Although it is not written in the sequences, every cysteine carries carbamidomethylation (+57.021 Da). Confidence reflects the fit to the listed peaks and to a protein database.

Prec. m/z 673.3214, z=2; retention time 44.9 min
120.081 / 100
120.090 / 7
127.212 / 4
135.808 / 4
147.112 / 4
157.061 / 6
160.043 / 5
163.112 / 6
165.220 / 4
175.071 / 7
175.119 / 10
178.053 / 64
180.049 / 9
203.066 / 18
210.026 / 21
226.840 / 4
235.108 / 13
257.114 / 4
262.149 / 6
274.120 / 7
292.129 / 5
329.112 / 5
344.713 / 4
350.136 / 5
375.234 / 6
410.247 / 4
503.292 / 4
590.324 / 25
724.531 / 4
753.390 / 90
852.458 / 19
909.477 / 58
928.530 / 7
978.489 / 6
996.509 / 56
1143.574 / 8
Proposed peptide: SDFSGVYSQISR
Reliability: 0.99
Modifications: none; Theoretical neutral mass: 1344.6310 Da; Matched intensity: 73%; Bond coverage: 10 of 11; Neutral mass: 1344.628 Da; Order not shown by the fragments: S1-D2
Explained peaks:
- 175.119: y1
- 262.149: y2
- 375.234: y3
- 503.292: y4
- 590.324: y5
- 753.390: y6
- 852.458: y7
- 909.477: y8
- 996.509: y9
- 1143.574: y10
- 203.066: b2
- 350.136: b3
- 978.489: y9-18
- 175.071: a2
- 235.108: FS internal
- 274.120: FSG-18 internal
- 292.129: FSG internal
- 120.081: imm F

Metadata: Protein cleavage by trypsin. These are HCD spectra acquired on Q Exactive.